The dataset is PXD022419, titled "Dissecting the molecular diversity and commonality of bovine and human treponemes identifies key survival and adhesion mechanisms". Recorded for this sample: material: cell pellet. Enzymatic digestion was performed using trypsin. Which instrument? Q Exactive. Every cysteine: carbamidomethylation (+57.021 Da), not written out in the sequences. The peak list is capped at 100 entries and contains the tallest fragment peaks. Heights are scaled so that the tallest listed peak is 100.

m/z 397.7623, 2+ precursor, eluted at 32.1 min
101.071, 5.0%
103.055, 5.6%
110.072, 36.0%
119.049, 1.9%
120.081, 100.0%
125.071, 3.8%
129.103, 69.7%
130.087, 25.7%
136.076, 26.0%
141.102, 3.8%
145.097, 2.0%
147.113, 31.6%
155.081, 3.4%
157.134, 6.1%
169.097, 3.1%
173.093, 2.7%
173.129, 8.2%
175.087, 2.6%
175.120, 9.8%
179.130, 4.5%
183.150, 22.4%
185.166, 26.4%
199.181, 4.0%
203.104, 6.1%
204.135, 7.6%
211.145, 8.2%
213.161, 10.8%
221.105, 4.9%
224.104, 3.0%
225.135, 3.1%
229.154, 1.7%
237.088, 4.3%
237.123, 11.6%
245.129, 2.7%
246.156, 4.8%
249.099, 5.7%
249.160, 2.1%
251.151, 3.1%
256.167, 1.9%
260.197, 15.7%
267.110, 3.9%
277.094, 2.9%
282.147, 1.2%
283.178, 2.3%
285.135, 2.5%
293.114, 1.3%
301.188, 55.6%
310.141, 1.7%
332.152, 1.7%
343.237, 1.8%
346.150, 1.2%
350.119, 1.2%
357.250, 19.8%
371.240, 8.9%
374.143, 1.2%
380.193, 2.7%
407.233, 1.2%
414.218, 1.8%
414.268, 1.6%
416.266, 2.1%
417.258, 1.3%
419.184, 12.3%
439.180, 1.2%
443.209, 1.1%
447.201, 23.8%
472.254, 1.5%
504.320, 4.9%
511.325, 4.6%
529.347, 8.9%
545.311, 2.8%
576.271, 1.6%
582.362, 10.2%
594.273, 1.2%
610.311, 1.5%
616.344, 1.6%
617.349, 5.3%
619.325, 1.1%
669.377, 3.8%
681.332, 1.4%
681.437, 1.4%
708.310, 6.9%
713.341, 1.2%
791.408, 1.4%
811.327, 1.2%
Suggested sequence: IVAPIPGK
Certainty: 0.99
PTMs: none
Precursor mass error: +4.9 ppm
Explained intensity: 35%
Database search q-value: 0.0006
Residues the ladder does not order: none
Fragment matches:
mz,ion
129.103,y1-H2O
130.087,y1-NH3
147.113,y1
185.166,a2
204.135,y2
213.161,b2
256.167,y5++
283.178,y3-H2O
301.188,y3
414.268,y4
511.325,y5
582.362,y6
681.437,y7